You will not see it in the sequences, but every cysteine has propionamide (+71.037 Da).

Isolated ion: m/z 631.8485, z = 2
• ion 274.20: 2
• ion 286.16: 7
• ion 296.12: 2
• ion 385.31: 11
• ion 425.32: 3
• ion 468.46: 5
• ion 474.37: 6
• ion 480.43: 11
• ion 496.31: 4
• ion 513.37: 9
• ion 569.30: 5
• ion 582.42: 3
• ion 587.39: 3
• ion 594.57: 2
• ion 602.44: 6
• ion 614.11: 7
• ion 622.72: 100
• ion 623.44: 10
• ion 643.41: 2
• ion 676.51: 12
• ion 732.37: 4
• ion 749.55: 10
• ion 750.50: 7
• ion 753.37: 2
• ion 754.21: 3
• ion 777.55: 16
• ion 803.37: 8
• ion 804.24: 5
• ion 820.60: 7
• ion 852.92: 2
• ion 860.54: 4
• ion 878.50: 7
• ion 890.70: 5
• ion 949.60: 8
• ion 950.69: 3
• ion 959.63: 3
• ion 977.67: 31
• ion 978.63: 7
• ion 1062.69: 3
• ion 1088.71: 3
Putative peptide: VWSLTYQPIR
Match confidence: 0.99
Molecular formula: C60H91N15O15
Monoisotopic mass: 1261.6819 Da
Precursor mass error: +0.4 ppm
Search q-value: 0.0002
Neutral mass: 1261.682 Da
Order taken from the database: P8-I9
Peaks accounted for: {"622.72": "prec-H2O++", "977.67": "y8+", "777.55": "y6+", "676.51": "y5+", "385.31": "y3+", "480.43": "y8-H2O++", "513.37": "y4+", "978.63": "y8+ isotope", "878.50": "b7+", "286.16": "b2+", "750.50": "b6+", "890.70": "y7+", "468.46": "b4-H2O+", "860.54": "b7-H2O+", "496.31": "y4-NH3+", "1088.71": "b9+", "587.39": "b5+", "959.63": "y8-H2O+", "582.42": "y9++"}

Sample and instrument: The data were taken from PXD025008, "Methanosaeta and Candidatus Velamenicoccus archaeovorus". Experimental condition: run type: fraction series; organism: Methanosaeta and Candidatus Velamenicoccus archaeovorus (enrichment culture); material: cells; medium: methanogenic medium with limonene as carbon source; extract: 10 000 S pellet (10kS cells); fraction: gel slice 04. Enzyme: trypsin. Spectra from LTQ Orbitrap Velos, fragmentation method CID. Fragment m/z values are accurate only to about 0.5.